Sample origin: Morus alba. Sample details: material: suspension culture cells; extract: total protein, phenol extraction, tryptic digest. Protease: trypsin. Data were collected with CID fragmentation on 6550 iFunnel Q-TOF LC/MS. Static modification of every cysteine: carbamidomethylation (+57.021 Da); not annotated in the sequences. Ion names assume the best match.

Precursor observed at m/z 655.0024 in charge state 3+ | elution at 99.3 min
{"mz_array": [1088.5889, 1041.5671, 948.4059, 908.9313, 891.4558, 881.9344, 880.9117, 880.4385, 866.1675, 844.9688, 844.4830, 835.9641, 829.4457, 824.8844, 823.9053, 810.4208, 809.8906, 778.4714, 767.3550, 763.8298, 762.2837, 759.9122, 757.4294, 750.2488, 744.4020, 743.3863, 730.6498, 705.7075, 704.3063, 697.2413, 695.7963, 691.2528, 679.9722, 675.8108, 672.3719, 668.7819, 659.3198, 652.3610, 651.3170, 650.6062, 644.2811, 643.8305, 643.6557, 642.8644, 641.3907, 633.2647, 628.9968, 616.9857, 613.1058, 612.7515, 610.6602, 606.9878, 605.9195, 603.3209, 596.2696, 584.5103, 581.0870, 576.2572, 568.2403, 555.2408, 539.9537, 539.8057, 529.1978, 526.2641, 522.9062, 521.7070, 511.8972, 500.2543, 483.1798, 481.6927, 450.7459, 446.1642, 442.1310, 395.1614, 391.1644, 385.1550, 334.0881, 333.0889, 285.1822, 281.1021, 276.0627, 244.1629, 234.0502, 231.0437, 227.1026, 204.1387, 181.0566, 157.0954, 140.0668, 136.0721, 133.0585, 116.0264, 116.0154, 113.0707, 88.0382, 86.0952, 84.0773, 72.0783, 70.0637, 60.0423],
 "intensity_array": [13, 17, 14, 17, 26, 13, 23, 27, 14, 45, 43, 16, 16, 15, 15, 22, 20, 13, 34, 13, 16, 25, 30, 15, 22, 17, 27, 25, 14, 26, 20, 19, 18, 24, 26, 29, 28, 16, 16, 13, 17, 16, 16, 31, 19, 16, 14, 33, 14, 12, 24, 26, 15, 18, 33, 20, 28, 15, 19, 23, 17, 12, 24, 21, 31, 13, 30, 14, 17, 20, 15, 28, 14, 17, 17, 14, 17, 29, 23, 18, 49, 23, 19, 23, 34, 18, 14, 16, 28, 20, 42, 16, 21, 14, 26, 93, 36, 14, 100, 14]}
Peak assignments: nothing assigned
Proposed sequence: no confident match
Neutral mass: 1961.985 Da